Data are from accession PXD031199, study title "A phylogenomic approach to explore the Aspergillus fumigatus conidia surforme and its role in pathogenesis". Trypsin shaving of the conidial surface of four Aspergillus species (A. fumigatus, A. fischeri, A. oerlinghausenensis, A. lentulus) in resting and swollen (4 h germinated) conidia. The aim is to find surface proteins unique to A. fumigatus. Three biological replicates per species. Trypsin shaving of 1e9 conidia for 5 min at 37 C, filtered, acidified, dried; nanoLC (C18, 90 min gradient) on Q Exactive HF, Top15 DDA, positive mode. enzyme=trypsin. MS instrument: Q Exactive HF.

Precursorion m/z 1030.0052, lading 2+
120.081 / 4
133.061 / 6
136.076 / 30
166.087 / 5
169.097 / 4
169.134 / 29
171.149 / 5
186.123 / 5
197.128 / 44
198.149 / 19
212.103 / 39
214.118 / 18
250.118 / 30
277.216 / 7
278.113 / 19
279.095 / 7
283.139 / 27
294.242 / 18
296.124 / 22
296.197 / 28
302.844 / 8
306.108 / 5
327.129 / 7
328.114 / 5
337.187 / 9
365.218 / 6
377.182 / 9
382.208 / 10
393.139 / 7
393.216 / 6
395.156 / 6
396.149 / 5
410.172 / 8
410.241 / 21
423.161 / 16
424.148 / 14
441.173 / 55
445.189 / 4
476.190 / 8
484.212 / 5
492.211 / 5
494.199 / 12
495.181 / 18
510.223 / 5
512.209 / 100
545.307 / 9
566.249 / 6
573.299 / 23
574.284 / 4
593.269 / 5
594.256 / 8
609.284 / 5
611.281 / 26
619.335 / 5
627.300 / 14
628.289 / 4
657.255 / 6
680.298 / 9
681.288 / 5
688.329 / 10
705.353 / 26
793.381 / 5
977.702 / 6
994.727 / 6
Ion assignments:
133.061  y1
296.124  y2
410.172  y3
705.353  y6
327.129  b3
441.173  b4
512.209  b5
611.281  b6
278.113  y2-H2O
279.095  y2-NH3
393.139  y3-NH3
492.211  y4-NH3
688.329  y6-NH3
423.161  b4-H2O
424.148  b4-NH3
494.199  b5-H2O
495.181  b5-NH3
593.269  b6-H2O
594.256  b6-NH3
680.298  b7-H2O
681.288  b7-NH3
793.381  b8-H2O
484.212  a5
169.134  int(VP-CO)
186.123  int(VN-CO)
197.128  int(VP)
212.103  int(NP)
214.118  int(VN)
283.139  int(PNA)
296.197  int(VVP)
377.182  int(VNY)
382.208  int(PNAV)
410.241  int(PVVN)
136.076  imm Y
Candidates:
#1 [Formyl]-SNPNAVSLEDTVVPVVNYN (0.40)
#2 another sequence or form (0.60)
Neutral mass: 2057.996 Da